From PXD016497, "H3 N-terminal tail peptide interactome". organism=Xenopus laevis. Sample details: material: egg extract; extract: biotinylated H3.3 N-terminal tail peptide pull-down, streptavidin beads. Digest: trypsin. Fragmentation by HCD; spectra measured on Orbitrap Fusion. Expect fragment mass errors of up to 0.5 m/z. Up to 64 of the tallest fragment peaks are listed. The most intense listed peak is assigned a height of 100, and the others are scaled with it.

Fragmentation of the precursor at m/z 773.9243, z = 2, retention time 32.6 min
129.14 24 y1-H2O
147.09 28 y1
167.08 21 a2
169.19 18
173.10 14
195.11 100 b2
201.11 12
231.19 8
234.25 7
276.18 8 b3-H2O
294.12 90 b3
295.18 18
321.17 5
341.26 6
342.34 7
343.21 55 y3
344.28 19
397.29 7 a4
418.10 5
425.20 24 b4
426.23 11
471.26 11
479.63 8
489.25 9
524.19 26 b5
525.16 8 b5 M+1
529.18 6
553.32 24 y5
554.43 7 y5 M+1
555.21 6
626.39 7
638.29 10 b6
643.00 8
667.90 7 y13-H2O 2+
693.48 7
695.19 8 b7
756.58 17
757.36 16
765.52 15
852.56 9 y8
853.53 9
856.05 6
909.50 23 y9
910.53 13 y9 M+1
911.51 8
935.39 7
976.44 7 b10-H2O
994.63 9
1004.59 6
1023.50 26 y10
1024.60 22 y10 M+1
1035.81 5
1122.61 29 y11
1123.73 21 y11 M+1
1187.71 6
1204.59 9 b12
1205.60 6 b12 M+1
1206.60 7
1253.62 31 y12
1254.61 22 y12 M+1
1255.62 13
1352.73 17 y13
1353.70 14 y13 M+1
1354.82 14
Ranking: {"GHVMVNGPTTPIPVK": "99%"}
Formula: C69H115N19O19S
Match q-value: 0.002
Peptide ends: one end was not made by the enzyme
Stretches of unproven order: G1-H2, P8-T10, P11-I12, P13-V14